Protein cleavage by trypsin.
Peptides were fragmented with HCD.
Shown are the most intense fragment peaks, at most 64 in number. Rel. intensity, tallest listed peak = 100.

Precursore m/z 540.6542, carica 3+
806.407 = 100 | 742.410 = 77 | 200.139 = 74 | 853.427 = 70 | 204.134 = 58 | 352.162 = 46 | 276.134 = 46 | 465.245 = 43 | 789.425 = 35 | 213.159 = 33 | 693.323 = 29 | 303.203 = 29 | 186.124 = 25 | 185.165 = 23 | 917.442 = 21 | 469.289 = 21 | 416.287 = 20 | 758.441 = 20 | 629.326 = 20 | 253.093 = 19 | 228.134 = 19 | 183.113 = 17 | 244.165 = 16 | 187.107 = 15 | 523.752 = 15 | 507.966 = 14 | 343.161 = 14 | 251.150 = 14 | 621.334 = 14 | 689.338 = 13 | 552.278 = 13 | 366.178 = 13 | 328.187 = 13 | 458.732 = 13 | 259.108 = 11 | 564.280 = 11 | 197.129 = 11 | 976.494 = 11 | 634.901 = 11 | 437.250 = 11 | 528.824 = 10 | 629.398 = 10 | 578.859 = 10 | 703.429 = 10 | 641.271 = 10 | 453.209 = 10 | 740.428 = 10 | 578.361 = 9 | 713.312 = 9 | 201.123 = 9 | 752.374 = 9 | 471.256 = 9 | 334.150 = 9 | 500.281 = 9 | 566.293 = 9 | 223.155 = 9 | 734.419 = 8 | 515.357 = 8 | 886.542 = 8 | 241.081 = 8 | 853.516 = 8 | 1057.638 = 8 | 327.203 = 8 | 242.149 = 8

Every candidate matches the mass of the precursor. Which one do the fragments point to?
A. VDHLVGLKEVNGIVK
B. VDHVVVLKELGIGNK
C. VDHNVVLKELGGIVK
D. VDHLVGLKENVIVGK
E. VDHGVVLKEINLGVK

Candidate D: VDHLVGLKENVIVGK. Series b and y, matched ions: 12 for A, 3 for B, 4 for C, 15 for D and 5 for E.

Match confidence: firm
Peak labels:
  204.13 y2+
  352.16 b3+
  465.25 b4+
  303.20 y3+
  186.12 y2-H2O+
  469.29 y13+++
  416.29 y4+
  758.44 y7+
  187.11 a2+
  343.16 internal-ENV
  621.33 b6+
  366.18 internal-DHL
  634.90 y12++
  437.25 a4+
  528.82 y10++
  629.40 y6+
  578.86 y11++ isotope
  703.43 y13++
  740.43 y7-H2O+
  578.36 y11++
  471.26 internal-KENV
  334.15 b3-H2O+
  734.42 b7+
  515.36 y5+
  886.54 y8+
  327.20 internal-NVI
Likely co-fragmented peptide: LQEEGFDIHVYDR (3+, m/z 540.93): b2+ 242.15, y3+ 453.21, y4+ 552.28, y5+ 689.34, y7+ 917.44